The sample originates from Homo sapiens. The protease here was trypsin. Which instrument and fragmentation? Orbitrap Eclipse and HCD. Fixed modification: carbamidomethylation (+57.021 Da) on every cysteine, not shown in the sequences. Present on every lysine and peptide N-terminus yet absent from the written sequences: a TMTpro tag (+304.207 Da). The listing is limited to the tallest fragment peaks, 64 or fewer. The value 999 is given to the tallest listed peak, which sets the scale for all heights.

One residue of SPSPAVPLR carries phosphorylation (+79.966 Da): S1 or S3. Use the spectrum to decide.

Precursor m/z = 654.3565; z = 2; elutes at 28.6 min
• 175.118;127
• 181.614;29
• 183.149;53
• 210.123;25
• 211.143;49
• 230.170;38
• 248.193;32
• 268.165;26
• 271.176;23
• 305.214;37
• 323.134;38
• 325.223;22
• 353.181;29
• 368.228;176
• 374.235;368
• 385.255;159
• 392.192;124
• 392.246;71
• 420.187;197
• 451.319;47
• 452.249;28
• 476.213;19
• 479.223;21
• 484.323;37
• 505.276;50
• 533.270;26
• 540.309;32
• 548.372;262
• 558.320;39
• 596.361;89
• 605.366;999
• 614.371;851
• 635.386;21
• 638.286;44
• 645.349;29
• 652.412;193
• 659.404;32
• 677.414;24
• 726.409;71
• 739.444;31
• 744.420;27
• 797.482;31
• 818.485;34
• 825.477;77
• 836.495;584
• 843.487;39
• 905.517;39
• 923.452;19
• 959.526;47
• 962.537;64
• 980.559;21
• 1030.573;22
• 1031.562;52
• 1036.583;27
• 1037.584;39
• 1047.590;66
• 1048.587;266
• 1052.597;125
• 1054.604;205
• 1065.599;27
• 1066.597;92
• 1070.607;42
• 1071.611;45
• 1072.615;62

y(7) at 739.444 and y(8) at 836.495 can be matched with the modification on S1, but not with it on S3. Localized to S1: S[Phospho]PSPAVPLR.

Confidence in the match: 0.99
Marked peaks: p-H3PO4++ = 605.366, y(8) = 836.495, y(6) = 652.412, y(3)-NH3 = 368.228, y(3) = 385.255, y(1) = 175.118, b(6)-H3PO4 = 825.477, b(5)-H3PO4 = 726.409, PL-CO internal = 183.149, PL internal = 211.143, b(3)-H2O = 638.286, b(3)-H3PO4 = 558.320, tag ion = 305.214, y(4) = 484.323, y(8)-H2O = 818.485, y(7) = 739.444, PSPA internal = 353.181, p-H2O++ = 645.349, PSPAV internal = 452.249, PAV internal = 268.165, y(2)-NH3 = 271.176, y(6)-NH3 = 635.386, b(6) = 923.452